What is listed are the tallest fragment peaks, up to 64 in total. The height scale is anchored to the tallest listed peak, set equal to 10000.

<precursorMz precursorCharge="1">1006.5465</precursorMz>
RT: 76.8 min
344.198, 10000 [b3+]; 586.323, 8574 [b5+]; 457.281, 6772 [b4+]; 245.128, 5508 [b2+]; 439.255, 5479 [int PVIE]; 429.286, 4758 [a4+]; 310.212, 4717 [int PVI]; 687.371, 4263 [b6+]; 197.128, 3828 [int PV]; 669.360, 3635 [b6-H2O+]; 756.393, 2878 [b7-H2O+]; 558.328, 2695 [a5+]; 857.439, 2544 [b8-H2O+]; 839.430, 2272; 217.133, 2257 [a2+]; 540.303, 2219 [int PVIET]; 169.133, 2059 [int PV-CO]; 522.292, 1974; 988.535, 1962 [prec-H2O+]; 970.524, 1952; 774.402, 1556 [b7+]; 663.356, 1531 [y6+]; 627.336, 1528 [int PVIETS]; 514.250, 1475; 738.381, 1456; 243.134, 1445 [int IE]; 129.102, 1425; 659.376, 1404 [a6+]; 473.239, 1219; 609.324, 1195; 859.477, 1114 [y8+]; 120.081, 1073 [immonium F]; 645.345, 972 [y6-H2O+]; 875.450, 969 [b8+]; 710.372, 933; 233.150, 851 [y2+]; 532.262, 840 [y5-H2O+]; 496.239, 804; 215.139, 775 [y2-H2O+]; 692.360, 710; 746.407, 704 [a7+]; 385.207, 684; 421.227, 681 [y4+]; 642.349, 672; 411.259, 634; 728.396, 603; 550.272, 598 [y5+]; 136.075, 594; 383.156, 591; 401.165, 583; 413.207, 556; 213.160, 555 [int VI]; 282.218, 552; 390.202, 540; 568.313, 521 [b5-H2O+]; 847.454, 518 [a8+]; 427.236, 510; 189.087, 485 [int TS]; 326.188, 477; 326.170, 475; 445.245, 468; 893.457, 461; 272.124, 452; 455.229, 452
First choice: FPVIETSTL [99%]
Elemental formula: C47H75N9O15
Calculated monoisotopic mass: 1005.5383 Da
Precursor mass error: +1.0 ppm
Matched intensity: 79%
Backbone bonds with an ion: 8 of 8
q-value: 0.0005
Organism: Homo sapiens
Measured neutral mass: 1005.539 Da
Order not fixed by the main ion series: none

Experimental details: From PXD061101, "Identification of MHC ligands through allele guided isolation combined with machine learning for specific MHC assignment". Sample from Homo sapiens. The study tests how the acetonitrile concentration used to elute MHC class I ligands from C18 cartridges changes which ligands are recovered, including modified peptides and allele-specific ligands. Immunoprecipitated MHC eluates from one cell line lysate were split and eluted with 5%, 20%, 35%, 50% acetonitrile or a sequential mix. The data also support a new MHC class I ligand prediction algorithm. W6/32 immunoprecipitation of MHC class I from CHAPS lysates, TFA elution, split onto C18 Sep-Pak with 5/20/35/50% ACN or sequential elution, C18 desalting; nanoLC (EASY-nLC 1200, C18-AQ, 44 min) on Orbitrap Exploris 480 / Q Exactive, DDA. The sample: strain: LP-1; material: cell line MHC class I immunopeptides; extract: 35% acetonitrile C18 elution. A protease was not used on the sample before the peptides were measured. For these spectra the fragmentation method was HCD.